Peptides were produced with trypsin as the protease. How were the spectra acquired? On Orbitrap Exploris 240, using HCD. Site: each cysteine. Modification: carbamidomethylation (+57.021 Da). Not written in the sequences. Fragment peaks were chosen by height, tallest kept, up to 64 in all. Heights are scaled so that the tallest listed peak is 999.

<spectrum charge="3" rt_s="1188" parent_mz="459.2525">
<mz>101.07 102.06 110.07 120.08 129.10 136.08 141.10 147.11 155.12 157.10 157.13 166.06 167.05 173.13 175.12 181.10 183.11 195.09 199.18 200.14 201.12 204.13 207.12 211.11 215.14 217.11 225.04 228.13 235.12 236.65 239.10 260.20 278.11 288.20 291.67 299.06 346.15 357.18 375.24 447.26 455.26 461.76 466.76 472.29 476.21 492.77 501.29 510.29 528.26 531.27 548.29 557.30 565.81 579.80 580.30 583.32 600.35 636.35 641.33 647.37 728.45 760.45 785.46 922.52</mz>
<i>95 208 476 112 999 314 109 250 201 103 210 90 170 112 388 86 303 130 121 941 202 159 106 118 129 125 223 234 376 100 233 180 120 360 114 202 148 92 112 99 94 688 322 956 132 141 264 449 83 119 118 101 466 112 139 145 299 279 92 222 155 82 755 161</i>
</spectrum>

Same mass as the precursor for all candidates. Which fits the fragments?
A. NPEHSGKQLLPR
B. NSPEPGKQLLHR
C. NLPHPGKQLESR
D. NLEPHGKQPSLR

It's D: NLEPHGKQPSLR.

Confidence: very strong
Peak identities: y4 = 472.29 | a2 = 200.14 | y7 = 785.46 | y8++ = 461.76 | Imm-H = 110.07 | y10-H2O++ = 565.81 | y9++ = 510.29 | y1 = 175.12 | int(PH) = 235.12 | y2 = 288.20 | int(SL-H2O) = 183.11 | y5 = 600.35 | y9-H2O++ = 501.29 | b2 = 228.13 | Imm-E = 102.06 | int(SL) = 201.12 | y8 = 922.52 | y6 = 728.45 | y5-NH3 = 583.32 | int(HG) = 195.09 | int(PHGKQ) = 548.29 | b2-NH3 = 211.11 | y5-H2O++ = 291.67 | y3 = 375.24 | int(SL-CO) = 173.13 | int(PH-CO) = 207.12 | y4++ = 236.65 | Imm-Q = 101.07 | y4-NH3 = 455.26 | b3 = 357.18